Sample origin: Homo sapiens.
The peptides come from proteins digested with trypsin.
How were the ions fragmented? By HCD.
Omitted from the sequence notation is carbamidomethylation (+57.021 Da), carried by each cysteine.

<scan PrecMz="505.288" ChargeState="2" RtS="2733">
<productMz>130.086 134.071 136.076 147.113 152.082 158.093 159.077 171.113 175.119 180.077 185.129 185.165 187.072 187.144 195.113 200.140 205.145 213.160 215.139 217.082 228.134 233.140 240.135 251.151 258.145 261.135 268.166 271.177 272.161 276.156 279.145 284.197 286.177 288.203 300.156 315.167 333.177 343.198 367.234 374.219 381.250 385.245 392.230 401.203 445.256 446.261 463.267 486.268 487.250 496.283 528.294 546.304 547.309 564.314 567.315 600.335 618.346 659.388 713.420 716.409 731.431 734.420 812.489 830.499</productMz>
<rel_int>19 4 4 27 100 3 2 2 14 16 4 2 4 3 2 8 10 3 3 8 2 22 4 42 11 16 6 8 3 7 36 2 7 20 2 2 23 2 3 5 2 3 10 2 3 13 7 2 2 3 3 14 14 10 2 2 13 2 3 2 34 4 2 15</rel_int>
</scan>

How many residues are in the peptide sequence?
Peptide length = 9 residues.

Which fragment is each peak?
y1-NH3 at 130.086 | y1 at 147.113 | a1 at 152.082 | GE-CO internal at 159.077 | LG internal at 171.113 | b1 at 180.077 | LA internal at 185.129 | VL-CO internal at 185.165 | GE internal at 187.072 | TL-CO internal at 187.144 | VL internal at 213.160 | TL internal at 215.139 | a2 at 251.151 | y2-H2O at 258.145 | b2-H2O at 261.135 | LAT-H2O internal at 268.166 | TLG internal at 272.161 | y2 at 276.156 | b2 at 279.145 | VLA internal at 284.197 | LAT internal at 286.177 | LGE internal at 300.156 | y3-H2O at 315.167 | y3 at 333.177 | ATLG internal at 343.198 | b3-H2O at 374.219 | VLAT internal at 385.245 | b3 at 392.230 | TLGE internal at 401.203 | b4-H2O at 445.256 | y4 at 446.261 | b4 at 463.267 | precursor-H2O++ at 496.283 | b5-H2O at 546.304 | y5 at 547.309 | b5 at 564.314 | y6-H2O at 600.335 | y6 at 618.346 | b6-H2O at 659.388 | y7-H2O at 713.420 | b7-H2O at 716.409 | y7 at 731.431 | b7 at 734.420 | y8-H2O at 812.489 | y8 at 830.499

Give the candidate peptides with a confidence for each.
[Acetyl]-HVLATLGEK
Confidence in the match: 99%